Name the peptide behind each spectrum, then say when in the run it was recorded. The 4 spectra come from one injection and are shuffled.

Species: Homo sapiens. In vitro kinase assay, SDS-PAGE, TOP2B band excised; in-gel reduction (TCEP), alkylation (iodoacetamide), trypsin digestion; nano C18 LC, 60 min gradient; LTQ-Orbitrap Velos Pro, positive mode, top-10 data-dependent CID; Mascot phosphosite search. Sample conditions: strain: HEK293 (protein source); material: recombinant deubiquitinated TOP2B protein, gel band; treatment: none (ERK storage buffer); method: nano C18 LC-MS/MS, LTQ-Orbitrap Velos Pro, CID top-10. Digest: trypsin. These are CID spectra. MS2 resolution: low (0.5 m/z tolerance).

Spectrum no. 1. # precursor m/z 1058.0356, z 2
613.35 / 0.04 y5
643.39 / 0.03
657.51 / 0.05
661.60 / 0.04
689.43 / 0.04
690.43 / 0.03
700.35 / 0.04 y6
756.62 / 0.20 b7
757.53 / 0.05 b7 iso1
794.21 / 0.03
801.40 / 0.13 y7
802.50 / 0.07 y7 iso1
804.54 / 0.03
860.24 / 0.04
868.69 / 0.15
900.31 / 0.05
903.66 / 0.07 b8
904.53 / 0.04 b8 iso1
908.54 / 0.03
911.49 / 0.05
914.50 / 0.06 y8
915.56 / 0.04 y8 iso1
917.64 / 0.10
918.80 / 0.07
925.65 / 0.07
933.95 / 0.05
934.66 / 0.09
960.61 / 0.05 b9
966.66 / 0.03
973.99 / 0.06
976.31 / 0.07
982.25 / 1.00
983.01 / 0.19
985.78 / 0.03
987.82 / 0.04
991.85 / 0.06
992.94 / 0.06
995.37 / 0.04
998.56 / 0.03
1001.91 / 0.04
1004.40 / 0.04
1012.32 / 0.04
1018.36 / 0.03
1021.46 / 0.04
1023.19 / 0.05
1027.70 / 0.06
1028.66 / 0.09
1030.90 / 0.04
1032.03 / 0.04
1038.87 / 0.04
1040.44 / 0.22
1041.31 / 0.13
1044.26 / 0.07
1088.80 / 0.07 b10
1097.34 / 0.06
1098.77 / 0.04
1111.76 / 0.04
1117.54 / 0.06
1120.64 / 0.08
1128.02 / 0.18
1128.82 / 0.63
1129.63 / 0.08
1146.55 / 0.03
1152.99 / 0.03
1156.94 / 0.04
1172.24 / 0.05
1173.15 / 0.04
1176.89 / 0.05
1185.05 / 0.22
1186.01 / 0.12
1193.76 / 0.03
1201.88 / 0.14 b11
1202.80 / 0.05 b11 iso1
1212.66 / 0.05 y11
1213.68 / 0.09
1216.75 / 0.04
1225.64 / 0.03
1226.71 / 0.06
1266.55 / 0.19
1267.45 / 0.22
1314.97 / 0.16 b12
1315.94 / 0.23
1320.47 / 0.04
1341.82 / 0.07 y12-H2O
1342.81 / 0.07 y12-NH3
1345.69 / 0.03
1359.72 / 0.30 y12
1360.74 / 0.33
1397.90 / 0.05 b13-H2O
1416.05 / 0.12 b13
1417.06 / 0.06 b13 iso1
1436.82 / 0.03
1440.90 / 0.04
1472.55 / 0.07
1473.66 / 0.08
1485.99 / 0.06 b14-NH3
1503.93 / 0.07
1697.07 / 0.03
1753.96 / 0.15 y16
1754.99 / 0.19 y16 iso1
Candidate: VYVPALIFGQLLTSSNYDD (99%)
Recorded at 67.6 min

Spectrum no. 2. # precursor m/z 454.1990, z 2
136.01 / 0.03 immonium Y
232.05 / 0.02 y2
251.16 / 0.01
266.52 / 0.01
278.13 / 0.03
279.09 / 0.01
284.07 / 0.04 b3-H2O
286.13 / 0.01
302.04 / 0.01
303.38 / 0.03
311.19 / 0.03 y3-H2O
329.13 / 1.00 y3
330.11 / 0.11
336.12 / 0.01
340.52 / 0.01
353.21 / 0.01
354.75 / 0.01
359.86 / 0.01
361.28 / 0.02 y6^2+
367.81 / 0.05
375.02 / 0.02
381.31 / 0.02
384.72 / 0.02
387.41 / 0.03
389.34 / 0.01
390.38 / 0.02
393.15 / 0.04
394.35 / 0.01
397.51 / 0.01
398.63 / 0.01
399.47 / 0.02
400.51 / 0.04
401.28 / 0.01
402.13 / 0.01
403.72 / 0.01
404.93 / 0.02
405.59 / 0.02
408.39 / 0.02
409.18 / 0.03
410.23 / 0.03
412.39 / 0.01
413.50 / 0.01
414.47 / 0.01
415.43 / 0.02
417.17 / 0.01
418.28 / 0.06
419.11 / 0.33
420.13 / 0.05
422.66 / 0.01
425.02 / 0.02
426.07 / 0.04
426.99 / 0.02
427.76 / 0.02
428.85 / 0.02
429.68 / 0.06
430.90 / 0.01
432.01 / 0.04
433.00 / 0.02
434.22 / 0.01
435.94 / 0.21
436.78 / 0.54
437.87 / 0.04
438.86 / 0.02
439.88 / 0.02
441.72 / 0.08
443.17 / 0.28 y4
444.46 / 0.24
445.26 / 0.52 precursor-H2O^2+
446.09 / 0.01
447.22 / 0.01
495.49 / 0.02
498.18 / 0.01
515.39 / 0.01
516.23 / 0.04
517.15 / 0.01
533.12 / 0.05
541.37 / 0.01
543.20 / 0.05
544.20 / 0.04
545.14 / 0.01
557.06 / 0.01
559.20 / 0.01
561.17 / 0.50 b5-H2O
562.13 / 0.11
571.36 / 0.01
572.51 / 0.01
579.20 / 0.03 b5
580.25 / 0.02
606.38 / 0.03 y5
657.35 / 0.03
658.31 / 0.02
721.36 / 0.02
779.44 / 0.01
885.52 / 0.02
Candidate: EGDYNPGR (99%)
Recorded at 15.5 min

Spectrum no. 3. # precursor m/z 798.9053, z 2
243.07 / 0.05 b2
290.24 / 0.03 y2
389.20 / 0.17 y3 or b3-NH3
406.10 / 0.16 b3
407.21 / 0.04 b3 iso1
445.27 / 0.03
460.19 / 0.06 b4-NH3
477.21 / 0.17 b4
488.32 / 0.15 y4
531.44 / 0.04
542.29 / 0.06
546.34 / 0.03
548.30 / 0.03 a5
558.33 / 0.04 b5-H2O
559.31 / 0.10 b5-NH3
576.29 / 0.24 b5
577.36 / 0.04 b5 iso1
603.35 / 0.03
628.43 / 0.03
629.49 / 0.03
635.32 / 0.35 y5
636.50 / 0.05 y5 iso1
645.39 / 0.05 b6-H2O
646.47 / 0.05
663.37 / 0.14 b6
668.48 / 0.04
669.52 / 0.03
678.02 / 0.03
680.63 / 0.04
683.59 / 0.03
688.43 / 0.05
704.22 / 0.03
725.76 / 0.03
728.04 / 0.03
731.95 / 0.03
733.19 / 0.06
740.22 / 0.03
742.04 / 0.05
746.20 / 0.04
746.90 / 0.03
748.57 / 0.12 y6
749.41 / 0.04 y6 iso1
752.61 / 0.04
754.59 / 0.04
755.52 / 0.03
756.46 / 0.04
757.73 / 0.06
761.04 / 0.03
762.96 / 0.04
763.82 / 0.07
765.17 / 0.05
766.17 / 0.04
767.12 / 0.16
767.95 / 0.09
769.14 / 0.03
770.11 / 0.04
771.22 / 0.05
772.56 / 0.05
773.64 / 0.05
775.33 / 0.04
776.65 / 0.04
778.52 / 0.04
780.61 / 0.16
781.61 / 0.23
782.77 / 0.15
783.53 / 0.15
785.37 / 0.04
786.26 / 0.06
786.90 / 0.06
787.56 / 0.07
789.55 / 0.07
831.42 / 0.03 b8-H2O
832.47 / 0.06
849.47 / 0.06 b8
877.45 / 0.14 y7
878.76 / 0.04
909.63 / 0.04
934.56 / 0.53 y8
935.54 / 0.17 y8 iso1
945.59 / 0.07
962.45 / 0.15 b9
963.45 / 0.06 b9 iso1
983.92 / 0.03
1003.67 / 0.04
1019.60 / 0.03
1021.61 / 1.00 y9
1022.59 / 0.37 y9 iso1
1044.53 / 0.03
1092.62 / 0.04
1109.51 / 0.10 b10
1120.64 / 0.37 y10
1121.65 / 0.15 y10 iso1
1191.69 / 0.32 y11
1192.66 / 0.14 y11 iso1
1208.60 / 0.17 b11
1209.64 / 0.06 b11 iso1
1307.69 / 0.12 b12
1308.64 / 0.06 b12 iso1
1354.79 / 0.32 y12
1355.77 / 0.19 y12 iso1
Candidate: NQYAVSGEIFVVDR (99%)
Recorded at 42.0 min

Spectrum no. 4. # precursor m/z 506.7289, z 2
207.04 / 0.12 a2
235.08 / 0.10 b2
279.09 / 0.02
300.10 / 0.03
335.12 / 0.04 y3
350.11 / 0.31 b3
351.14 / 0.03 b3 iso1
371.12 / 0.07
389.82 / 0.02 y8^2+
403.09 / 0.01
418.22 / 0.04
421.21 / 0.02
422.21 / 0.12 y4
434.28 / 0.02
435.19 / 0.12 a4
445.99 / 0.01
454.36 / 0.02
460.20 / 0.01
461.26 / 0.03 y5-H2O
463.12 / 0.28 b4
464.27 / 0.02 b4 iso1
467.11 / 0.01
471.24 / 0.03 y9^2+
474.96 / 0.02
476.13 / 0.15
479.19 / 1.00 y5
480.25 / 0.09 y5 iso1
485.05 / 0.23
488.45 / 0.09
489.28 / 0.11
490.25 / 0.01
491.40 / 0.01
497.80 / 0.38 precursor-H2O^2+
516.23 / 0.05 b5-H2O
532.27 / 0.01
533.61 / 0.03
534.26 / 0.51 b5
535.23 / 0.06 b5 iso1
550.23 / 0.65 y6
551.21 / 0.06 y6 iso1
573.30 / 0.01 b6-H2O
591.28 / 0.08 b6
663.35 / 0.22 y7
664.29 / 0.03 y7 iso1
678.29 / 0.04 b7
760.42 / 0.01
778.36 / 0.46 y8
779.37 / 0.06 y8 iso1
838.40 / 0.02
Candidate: AYDLAGSCRG (99%)
Recorded at 22.6 min